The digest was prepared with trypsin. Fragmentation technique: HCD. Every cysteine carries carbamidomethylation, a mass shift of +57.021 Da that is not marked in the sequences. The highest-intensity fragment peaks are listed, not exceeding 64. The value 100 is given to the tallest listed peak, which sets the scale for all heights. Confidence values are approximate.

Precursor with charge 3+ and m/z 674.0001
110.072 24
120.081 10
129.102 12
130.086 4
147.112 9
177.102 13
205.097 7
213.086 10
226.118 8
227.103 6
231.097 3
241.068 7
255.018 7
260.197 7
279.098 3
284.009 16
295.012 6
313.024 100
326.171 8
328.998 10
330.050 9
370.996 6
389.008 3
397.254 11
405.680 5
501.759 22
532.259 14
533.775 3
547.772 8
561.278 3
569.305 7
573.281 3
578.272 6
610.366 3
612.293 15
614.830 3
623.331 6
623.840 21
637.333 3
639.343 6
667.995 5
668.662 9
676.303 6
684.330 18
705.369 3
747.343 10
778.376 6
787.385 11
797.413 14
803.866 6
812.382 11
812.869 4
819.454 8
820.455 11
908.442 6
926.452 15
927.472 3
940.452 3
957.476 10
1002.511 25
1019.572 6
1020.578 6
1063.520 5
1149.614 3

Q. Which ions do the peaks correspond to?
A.
mz,ion
147.112,y1
260.197,y2
397.254,y3
569.305,y5
684.330,y6
797.413,y7
926.452,y8
1063.520,y9
532.259,y9++
637.333,y11++
787.385,y14++
908.442,y16++
205.097,b2
561.278,b5
676.303,b6
747.343,b7
957.476,b9
547.772,b10++
612.293,b11++
812.382,b15++
129.102,y1-H2O
130.086,y1-NH3
778.376,y14-H2O++
940.452,b9-NH3
803.866,b15-NH3++
177.102,a2
667.995,precursor-H2O+++
110.072,imm. H
120.081,imm. F

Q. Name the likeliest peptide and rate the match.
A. GFNKNDAPLHEIN[Deamidated]GDHLK
Confidence: 99%

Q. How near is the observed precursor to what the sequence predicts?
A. Theoretical m/z = 674.0009, thus error = -1.3 ppm.

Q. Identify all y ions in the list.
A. y1, y2, y3, y5, y6, y7, y8, y9, y11, y14 and y16.

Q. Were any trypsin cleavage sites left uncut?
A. 1, on the C-terminal side of K4.